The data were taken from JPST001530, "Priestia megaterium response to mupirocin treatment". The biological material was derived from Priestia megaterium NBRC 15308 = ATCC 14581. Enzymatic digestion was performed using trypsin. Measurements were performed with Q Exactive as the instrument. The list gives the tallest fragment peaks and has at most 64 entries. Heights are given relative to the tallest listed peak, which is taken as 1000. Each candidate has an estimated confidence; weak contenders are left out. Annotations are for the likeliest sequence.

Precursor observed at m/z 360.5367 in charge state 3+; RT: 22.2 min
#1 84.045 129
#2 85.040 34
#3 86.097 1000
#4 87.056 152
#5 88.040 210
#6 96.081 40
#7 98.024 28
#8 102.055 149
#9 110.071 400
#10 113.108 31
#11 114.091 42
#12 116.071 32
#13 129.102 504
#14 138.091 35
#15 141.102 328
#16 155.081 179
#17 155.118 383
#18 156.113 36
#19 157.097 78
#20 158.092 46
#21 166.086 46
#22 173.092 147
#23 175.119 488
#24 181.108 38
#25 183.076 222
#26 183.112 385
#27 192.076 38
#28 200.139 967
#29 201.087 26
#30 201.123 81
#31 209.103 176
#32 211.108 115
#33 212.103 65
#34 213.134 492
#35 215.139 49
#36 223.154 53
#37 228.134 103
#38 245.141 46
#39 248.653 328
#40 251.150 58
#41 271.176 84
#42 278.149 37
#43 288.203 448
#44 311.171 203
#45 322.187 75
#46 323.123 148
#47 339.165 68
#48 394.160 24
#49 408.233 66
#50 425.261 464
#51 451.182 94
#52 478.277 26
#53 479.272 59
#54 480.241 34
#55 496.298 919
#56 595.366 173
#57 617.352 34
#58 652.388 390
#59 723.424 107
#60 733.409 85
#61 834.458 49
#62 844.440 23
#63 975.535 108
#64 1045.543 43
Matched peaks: y1 +R at 175.119, y2 +I at 288.203, y3 +H at 425.261, y3(2+) at 213.134, y4 +A at 496.298, y4(2+) at 248.653, y5 +V at 595.366, y6 +G at 652.388, y7 +A at 723.424, b2 +NI at 228.134, y1-NH3 at 158.092, y2-NH3 at 271.176, y3-NH3 at 408.233, y4-NH3 at 479.272, y8-H2O at 834.458, b2-NH3 at 211.108, b3-H2O at 339.165, a1 at 87.056, a2 at 200.139, internal GV-CO at 129.102, internal GV at 157.097, internal EA-CO at 173.092, internal AH-CO at 181.108, internal EA-H2O at 183.076, internal EA at 201.087, internal AH at 209.103, internal HI-CO at 223.154, internal HI at 251.150, internal AHI at 322.187, imm E-H2O at 84.045, imm L/I at 86.097, imm E at 102.055, imm H at 110.071
Top candidate: NIEAGVAHIR (firm)
Mods: none
Chemical formula: C46H78N16O14
Precursor mass error: -0.1 ppm
Matched intensity: 74%
Source protein: Small ribosomal subunit protein uS11 (rpsK, A0A0B6ASZ0)
Protein positions: 15-24
Order taken from the database: N1-I2